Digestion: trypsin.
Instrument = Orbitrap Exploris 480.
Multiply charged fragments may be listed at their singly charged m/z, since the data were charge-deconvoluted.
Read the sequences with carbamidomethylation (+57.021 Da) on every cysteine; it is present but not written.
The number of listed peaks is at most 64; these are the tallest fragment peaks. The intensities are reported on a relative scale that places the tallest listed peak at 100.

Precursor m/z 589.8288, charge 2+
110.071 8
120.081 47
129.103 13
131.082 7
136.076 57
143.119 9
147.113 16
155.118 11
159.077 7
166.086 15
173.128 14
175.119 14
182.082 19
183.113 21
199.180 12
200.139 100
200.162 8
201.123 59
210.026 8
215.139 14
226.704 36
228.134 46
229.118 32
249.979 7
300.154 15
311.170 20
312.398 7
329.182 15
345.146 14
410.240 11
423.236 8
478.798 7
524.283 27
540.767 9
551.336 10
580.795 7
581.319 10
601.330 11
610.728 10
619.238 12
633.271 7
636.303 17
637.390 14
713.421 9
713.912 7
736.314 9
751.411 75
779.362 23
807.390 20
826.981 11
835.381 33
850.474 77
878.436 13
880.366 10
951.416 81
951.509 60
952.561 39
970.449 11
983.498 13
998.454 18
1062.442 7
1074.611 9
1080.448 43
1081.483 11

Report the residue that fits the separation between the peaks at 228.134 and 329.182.
Delta = 101.048; match: threonine (T) (residue mass 101.048).

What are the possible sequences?
* NLTVNLTTFR (prob. 0.99)

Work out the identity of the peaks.
175.119 y1 +R, 423.236 y3 +TF, 524.283 y4 +T, 751.411 y6 +NL, 850.474 y7 +V, 228.134 b2 +NL, 329.182 b3 +T, 311.170 b3-18, 410.240 b4-18, 200.139 a2, 581.319 precursor-17^2, 120.081 Imm-F